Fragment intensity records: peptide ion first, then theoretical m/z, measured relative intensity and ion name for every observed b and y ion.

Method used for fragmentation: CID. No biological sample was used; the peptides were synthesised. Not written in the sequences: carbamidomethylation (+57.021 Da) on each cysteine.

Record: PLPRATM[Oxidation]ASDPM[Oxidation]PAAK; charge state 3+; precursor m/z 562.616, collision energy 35
211.144	6	b2
218.150	1	y2
267.141	1	y5++
268.171	1	b5++
289.187	1	y3
308.197	1	b3
315.668	2	y6++
318.695	1	b6++
373.181	1	y7++
386.240	2	y4
392.213	2	b7++
416.697	1	y8++
427.731	2	b8++
452.216	1	y9++
464.298	1	b4
471.247	2	b9++
525.733	1	y10++
528.761	16	b10++
533.275	2	y5
535.335	3	b5
576.257	1	y11++
577.287	1	b11++
611.776	1	y12++
630.328	17	y6
636.383	1	b6
650.805	2	b12++
689.826	1	y13++
699.331	1	b13++
734.850	1	b14++
738.353	100	y14++
745.355	4	y7
770.368	4	b15++
783.418	1	b7
794.895	3	y15++
832.387	1	y8
854.455	1	b8
903.424	1	y9
941.487	1	b9
1050.459	1	y10
1056.514	1	b10
1151.507	1	y11
1153.567	1	b11
1222.544	1	y12
1300.602	1	b12
1397.655	1	b13

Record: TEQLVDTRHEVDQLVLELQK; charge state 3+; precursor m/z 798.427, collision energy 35
231.098	3	b2
275.171	8	y2
359.156	15	b3
365.229	3	y6++
388.255	14	y3
472.240	26	b4
472.246	26	b8++
517.298	23	y4
543.314	13	y9++
571.309	25	b5
605.297	49	b10++
630.382	45	y5
654.831	21	b11++
657.369	13	y11++
686.336	16	b6
712.344	100	b12++
729.451	46	y6
776.374	99	b13++
787.383	48	b7
832.916	71	b14++
842.535	30	y7
854.473	63	y14++
882.450	66	b15++
911.987	82	y15++
943.484	24	b8
961.521	97	y16++
970.593	43	y8
1003.513	46	b17++
1018.063	71	y17++
1060.055	35	b18++
1080.543	11	b9
1082.092	36	y18++
1085.620	32	y9
1146.613	6	y19++
1184.688	18	y10
1209.586	4	b10
1313.731	7	y11
1423.681	1	b12
1450.790	10	y12
1664.824	2	b14
1707.939	1	y14
1763.892	1	b15

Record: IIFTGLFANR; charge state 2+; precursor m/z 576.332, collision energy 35
175.119	1	y1
227.175	21	b2
289.162	7	y2
339.190	1	y6++
360.199	14	y3
374.244	7	b3
389.714	1	y7++
463.248	31	y8++
475.292	11	b4
507.267	30	y4
519.790	2	y9++
532.313	8	b5
620.352	13	y5
645.397	16	b6
677.373	34	y6
778.421	27	y7
792.465	9	b7
863.503	7	b8
925.489	100	y8
977.545	2	b9
1038.573	2	y9

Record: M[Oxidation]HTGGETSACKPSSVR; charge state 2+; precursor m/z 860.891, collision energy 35
285.102	8	b2
448.251	15	y4
545.304	38	y5
629.235	9	b6
673.399	16	y6
718.844	43	y14++
787.373	36	y15++
817.315	11	b8
833.430	87	y7
904.467	16	y8
1092.547	52	y10
1335.632	83	y13
1436.680	100	y14

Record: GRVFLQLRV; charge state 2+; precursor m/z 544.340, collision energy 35
214.130	18	b2
258.169	2	y4++
274.187	5	y2
287.179	1	b5++
313.198	6	b3
351.208	4	b6++
387.271	12	y3
388.245	2	y6++
407.750	4	b7++
437.779	1	y7++
460.267	10	b4
485.801	100	b8++
515.330	33	y4
573.351	23	b5
628.414	32	y5
701.409	47	b6
775.482	58	y6
814.493	31	b7
874.551	52	y7
970.594	1	b8

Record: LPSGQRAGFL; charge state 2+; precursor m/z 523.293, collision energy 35
211.144	4	b2
279.170	3	y2
282.169	1	y5++
298.176	1	b3
320.182	1	b6++
336.192	1	y3
346.198	1	y6++
355.198	1	b4
355.701	1	b7++
374.709	1	y7++
384.212	1	b8++
407.229	1	y4
418.225	3	y8++
457.746	13	b9++
466.751	100	y9++
483.256	1	b5
563.330	3	y5
639.357	2	b6
691.389	2	y6
710.394	2	b7
748.410	7	y7
767.416	2	b8
835.442	24	y8
914.484	2	b9
932.495	5	y9

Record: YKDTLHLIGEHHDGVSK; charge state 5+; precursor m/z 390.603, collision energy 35
117.576	1	y2++
147.113	10	y1
167.110	1	y3++
195.621	3	y4++
204.100	2	b3++
214.778	4	y6+++
234.145	44	y2
253.134	4	y5++
253.466	4	b6+++
260.465	9	y7+++
291.161	1	b7+++
292.166	9	b2
303.479	6	y8+++
311.166	4	b5++
321.664	15	y6++
322.486	9	y9+++
333.213	40	y3
360.181	8	y10+++
379.695	23	b6++
390.193	1	y7++
390.235	1	y4
397.875	6	y11+++
407.193	16	b3
436.237	15	b7++
436.563	15	b11+++
443.562	79	y12+++
454.715	3	y8++
481.256	38	y13+++
482.249	27	b12+++
483.225	50	y9++
492.779	12	b8++
505.262	10	y5
508.240	5	b4
520.592	13	b13+++
521.290	20	b9++
539.599	100	b14+++
539.767	100	y10++
553.281	9	y15+++
572.622	17	b15+++
585.811	8	b10++
596.309	9	y11++
601.632	1	b16+++
621.324	5	b5
642.321	7	y6
654.341	16	b11++
664.839	1	y12++
721.381	1	y13++
722.870	1	b12++
758.383	2	b6
779.379	1	y7
808.894	1	b14++
829.418	1	y15++
871.467	1	b7
965.444	1	y9
984.551	1	b8
1078.528	1	y10
1170.615	1	b10

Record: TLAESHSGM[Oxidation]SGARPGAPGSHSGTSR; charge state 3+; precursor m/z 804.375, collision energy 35
286.176	3	b3
443.212	8	y9++
507.242	2	y11++
507.252	2	y5
555.768	1	y12++
573.248	2	b12++
639.310	7	b6
644.311	2	y6
651.299	2	b13++
669.337	3	y14++
697.848	11	y15++
699.825	1	b14++
728.336	2	b15++
731.343	1	y7
741.364	1	y16++
763.854	7	b16++
783.363	100	b8
788.365	1	y8
843.392	25	y18++
885.417	6	y9
886.908	42	y19++
952.937	3	b20++
955.438	25	y20++
956.454	3	y10
1063.475	8	y22++
1110.529	11	y12
1119.004	1	b24++
1301.590	1	b13

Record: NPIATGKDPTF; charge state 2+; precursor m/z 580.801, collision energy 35
166.086	4	y1
212.103	9	b2
267.134	6	y2
325.187	57	b3
364.187	20	y3
383.193	2	y7++
396.224	45	b4
399.211	1	b8++
447.738	5	b9++
475.253	7	y9++
479.214	14	y4
497.272	33	b5
498.261	48	b10++
523.779	29	y10++
554.293	8	b6
607.309	9	y5
664.330	64	y6
682.388	6	b7
765.378	100	y7
797.415	27	b8
836.415	89	y8
894.468	4	b9
949.499	12	y9
995.516	22	b10
1046.552	1	y10